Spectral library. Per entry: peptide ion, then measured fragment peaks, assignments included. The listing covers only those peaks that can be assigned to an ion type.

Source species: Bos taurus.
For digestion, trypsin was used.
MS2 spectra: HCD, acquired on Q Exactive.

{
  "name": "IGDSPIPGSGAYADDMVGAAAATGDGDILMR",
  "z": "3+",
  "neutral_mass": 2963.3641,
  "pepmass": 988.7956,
  "moz": [175.1189,200.1034,228.1342,271.1406,306.1597,373.1721,419.2444,442.2321,452.2138,470.2252,532.3269,555.3112,565.2972,583.3084,647.3499,704.3771,819.4039,823.8700,876.4237,881.4307,952.4665,977.4714,1030.4930,1048.5106,1115.5272,1119.5442,1172.5829,1173.5618,1183.0260,1186.5701,1190.5806,1261.6289,1300.6217,1318.6443,1416.6251,1529.6536,1547.6691,1646.7391],
  "I": [121,50,36,54,158,65,131,39,49,105,162,104,150,999,62,270,183,138,906,36,81,656,90,590,76,420,66,50,58,63,226,64,64,292,312,46,183,84],
  "ann": ["y1","int. GAA","int. VGA","int. GAAA","y2","b4","y3","a5","b5-H2O","b5","y4","a6","b6-H2O","b6","y5","y6","y7","y17-NH3++","y8","b10","b11","y9","y10-H2O","y10","b12","y11","y12-H2O","y12-NH3","y25-NH3++","b13","y12","y13","y14-H2O","y14","b15","b16-H2O","b16","b17"]
}
Chance of being right: 99%

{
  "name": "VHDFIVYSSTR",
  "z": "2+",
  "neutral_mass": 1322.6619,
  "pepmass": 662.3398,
  "moz": [175.1192,209.1394,237.1344,352.1585,450.2325,499.2275,603.7993,612.3129,612.8048,613.3015,712.3644,808.4136,825.4370,972.5143,1087.5430],
  "I": [97,149,735,292,69,107,55,112,428,508,383,66,378,424,999],
  "ann": ["y1","a2","b2","b3","y4","b4","y10-H2O++","b5","y10++","y5","y6","y7-NH3","y7","y8","y9"]
}
Chance of being right: 99%

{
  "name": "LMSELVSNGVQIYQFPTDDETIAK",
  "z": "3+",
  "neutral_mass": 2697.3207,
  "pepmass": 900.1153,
  "moz": [147.1125,185.1649,213.1602,214.1555,217.0826,217.1371,218.1495,242.1508,245.1314,248.1396,249.1603,276.1342,277.1561,285.1558,292.1287,330.1677,358.1706,405.2120,429.1611,429.2339,432.2802,461.2084,486.2301,495.2441,558.2078,560.2737,561.3194,568.7811,574.2866,645.3618,659.2516,673.3592,676.3503,762.3741,791.3778,874.4193,892.4331,914.4436,931.4499,971.4611,972.4554,989.4786,1013.5060,1030.5254,1118.5405,1119.5200,1136.5525,1140.5765,1141.5620,1158.5820,1247.5856,1253.6667,1254.6436,1264.6184,1271.6655,1427.6660],
  "I": [46,48,25,31,27,94,47,59,69,25,47,46,32,25,210,73,36,54,37,26,39,59,73,308,44,64,51,111,63,34,28,127,74,30,74,27,102,25,73,32,38,999,53,65,31,27,394,41,46,150,143,33,36,102,100,138],
  "ann": ["y1","int. LV-CO","int. LV","int. QI-CO","int. SE","a2","y2","int. QI","b2","int. QF-CO","int. IY-CO","int. QF","int. IY","int. GVQ","int. YQ","y6-NH3++","int. VSNG","int. QIY","int. PTDD","int. SELV","y4","b4","y9-H2O++","y9++","int. PTDDE","y10-NH3++","y5","y10++","b5","a6","int. PTDDET","b6","y6","y13-NH3++","y7","b8","y8","b9-NH3","b9","y9-H2O","y9-NH3","y9","y18++","b10","y10-H2O","y10-NH3","y10","b11-H2O","b11-NH3","b11","y11-NH3","b12-H2O","b12-NH3","y11","b12","y12"]
}
Chance of being right: 99%